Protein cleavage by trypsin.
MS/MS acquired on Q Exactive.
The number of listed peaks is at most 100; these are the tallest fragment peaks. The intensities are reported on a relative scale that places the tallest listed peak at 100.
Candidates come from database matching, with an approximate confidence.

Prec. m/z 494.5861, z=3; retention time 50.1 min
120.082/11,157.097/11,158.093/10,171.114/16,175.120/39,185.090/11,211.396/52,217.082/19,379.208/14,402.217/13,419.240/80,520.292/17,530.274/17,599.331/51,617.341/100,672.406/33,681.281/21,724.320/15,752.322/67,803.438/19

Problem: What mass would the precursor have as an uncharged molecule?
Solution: (m/z − 1.00728) × 3 = 1480.736 Da.

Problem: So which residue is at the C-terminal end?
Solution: Arginine (R)

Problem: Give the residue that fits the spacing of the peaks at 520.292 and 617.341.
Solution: The residue matching the gap of 97.049 is proline (P), residue mass 97.053.

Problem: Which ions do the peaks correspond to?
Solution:
y5	617.34
y3	419.24
b7	752.32
y5-H2O	599.33
y1	175.12
b6	681.28
a2	217.08
y4	520.29
internal LG	171.11
y3-NH3	402.22
imm(F)	120.08
y1-NH3	158.09

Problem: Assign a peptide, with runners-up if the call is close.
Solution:
#1 DELGHEALPTPFR, confident, 99%

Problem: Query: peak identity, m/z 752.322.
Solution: Ion b7 is the peak at m/z 752.322: the first 7 residues (DELGHEA), charge 1+.

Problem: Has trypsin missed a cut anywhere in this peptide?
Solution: The peptide contains none.

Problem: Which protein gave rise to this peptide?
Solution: 1-deoxy-D-xylulose-5-phosphate synthase (dxs, Q57ET1), residues 630 to 642.

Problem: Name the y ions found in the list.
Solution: y1, y3, y4 and y5.